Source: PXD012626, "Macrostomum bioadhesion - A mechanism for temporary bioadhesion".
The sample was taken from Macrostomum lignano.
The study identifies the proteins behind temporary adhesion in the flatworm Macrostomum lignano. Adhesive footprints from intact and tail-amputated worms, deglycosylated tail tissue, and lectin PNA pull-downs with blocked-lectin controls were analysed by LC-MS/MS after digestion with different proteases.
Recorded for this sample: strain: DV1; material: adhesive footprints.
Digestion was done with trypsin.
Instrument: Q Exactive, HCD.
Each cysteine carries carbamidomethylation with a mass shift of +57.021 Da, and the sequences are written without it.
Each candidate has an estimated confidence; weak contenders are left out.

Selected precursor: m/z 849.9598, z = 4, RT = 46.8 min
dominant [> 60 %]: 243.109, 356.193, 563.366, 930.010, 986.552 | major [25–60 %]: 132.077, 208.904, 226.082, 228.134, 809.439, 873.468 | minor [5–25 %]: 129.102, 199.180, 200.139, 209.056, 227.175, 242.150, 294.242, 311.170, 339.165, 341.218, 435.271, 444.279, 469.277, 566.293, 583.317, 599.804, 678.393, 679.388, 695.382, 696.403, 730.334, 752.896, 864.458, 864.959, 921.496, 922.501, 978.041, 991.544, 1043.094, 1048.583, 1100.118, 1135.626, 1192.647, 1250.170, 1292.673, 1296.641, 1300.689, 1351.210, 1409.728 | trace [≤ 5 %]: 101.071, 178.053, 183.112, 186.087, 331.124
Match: NQILNLTTDNANILLQIDNARLAADDFRLK
Probability correct: 99%
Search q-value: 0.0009
Stretches of unproven order: N1-Q2, N19-R21, L22-A23, A24-D25, F27-K30
Assignments:
* 101.071 = immonium Q
* 129.102 = y1-H2O
* 186.087 = int(NA)
* 199.180 = int(IL-CO)
* 200.139 = y3-NH3(2+)
* 226.082 = b2-NH3
* 227.175 = int(IL)
* 228.134 = int(LN)
* 242.150 = int(QI)
* 243.109 = b2
* 331.124 = int(TDN)
* 339.165 = b3-NH3
* 341.218 = int(ILN)
* 356.193 = b3
* 469.277 = b4
* 563.366 = y4
* 566.293 = b5-NH3
* 583.317 = b5
* 678.393 = y5
* 695.382 = y12(2+)
* 696.403 = b6
* 752.896 = y13(2+)
* 809.439 = y14(2+)
* 864.458 = y7
* 864.959 = y15-NH3(2+)
* 873.468 = y15(2+)
* 921.496 = y16-NH3(2+)
* 930.010 = y16(2+)
* 978.041 = y17-NH3(2+)
* 986.552 = y17(2+)
* 1043.094 = y18(2+)
* 1048.583 = y9
* 1100.118 = y19(2+)
* 1135.626 = y20(2+)
* 1192.647 = y21(2+)
* 1250.170 = y22(2+)
* 1300.689 = y23(2+)
* 1351.210 = y24(2+)